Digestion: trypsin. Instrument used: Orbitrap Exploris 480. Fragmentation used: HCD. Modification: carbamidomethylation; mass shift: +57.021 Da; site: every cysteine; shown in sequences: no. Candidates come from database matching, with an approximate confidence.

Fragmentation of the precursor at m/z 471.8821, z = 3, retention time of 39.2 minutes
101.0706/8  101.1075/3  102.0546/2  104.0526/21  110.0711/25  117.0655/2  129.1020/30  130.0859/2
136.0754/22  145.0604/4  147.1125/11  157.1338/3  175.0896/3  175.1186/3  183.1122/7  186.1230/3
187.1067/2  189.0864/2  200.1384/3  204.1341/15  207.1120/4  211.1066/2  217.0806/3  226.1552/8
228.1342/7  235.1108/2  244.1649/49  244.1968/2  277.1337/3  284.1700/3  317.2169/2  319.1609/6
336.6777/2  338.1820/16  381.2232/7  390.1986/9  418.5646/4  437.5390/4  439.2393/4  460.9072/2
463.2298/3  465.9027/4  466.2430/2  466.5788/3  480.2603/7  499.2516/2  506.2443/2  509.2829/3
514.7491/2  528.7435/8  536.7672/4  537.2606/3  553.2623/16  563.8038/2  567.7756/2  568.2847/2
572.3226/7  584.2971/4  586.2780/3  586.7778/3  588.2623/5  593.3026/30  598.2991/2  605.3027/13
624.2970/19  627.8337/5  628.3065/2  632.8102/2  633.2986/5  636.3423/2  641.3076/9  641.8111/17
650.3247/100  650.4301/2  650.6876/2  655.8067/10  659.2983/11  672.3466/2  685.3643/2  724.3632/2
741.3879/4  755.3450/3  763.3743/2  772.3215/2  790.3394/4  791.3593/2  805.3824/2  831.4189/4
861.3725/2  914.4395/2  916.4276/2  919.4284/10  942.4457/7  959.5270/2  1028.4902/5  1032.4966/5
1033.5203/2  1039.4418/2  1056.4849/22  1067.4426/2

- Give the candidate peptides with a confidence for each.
  GKSEADAMAYADGK (prob. 99%)

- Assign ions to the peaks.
  129.1020 [y1-H2O], 136.0754 [Y immonium], 104.0526 [M immonium], 624.2970 [y6], 553.2623 [y5], 204.1341 [y2], 659.2983 [b7], 147.1125 [y1], 390.1986 [y4], 319.1609 [y3], 588.2623 [b6], 790.3394 [b8], 186.1230 [b2], 755.3450 [y7], 101.1075 [K immonium], 277.1337 [y5++], 130.0859 [y1-NH3], 187.1067 [y2-NH3], 102.0546 [E immonium], 861.3725 [b9], 772.3215 [b8-H2O]
Probable second peptide in the scan: INLRDEYQHPK/3 at m/z 471.58, with 228.1342 [b2], 244.1649 [y2], 381.2232 [y3], 509.2829 [y4], 672.3466 [y5], 741.3879 [b6]